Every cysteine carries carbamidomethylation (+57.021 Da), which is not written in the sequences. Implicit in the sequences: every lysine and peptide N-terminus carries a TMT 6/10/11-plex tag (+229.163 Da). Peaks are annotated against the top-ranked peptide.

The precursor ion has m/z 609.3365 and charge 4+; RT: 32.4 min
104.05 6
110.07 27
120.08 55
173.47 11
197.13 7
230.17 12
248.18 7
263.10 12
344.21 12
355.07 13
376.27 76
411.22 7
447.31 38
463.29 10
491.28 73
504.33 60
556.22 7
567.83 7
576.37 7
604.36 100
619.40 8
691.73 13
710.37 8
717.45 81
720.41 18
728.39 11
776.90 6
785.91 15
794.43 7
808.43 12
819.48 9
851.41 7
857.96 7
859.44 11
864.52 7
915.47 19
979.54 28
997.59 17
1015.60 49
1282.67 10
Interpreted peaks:
604.36  b3
717.45  b4
376.27  y1
491.28  b2
504.33  y3
120.08  Imm-F
1015.60  y8
447.31  y2
979.54  b6
110.07  Imm-H
915.47  b14²⁺
720.41  y5
997.59  y8-H2O
785.91  y13²⁺
808.43  b12²⁺
263.10  internal FD
230.17  intact tag
344.21  b1
859.44  y14²⁺
728.39  y12²⁺
463.29  a2
1282.67  b9
819.48  y6
710.37  b10²⁺
411.22  internal PVVD
576.37  a3
567.83  y9-H2O²⁺
857.96  b13²⁺
197.13  internal PV
864.52  b5
776.90  y13-H2O²⁺
104.05  Imm-M
Call: NFLLFDMATHPVVDTGAK, 99%
Matched intensity: 92%; Bonds covered: 14 of 17

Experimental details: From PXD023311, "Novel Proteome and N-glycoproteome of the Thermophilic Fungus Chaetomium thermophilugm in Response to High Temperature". Sample origin: Thermochaetoides thermophila. Conditions of this sample: strain: CGMCC 3.17990; material: mycelium; medium: CCM medium; time: 3 days growth; temperature: 30, 50 and 55 °C mixed in one TMT set; fraction: 14. The digestion used trypsin. Instrument: Q Exactive Plus, HCD.